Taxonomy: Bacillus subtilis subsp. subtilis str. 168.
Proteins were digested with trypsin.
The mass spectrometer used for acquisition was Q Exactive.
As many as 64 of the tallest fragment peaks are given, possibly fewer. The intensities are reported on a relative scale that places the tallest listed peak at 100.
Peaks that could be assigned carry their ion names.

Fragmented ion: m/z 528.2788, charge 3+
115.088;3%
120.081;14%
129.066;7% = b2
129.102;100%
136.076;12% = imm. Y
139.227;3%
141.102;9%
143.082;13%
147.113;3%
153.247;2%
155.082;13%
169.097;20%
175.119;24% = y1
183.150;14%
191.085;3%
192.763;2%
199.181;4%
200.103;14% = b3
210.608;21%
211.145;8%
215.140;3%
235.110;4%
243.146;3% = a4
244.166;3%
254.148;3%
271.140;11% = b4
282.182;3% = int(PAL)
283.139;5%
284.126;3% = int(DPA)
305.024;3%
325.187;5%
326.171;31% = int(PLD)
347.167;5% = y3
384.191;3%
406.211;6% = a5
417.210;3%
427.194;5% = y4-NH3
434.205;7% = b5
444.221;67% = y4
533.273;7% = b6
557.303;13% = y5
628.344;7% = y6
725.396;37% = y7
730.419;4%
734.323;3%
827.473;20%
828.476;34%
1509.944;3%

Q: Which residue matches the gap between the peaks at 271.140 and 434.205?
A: Difference 163.065, in line with tyrosine (Y) (residue mass 163.063).

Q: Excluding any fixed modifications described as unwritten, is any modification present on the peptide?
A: No reportable modification.

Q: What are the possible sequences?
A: AGAAYVPLDPALPGDR
Chance of being right: 0.99
Competing matches: none close

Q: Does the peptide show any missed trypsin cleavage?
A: No, none.

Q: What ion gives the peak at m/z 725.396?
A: For m/z 725.396, the assignment is y7: the last 7 residues (PALPGDR), charge 1+.

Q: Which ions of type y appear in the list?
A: y1, y3, y4, y5, y6 and y7.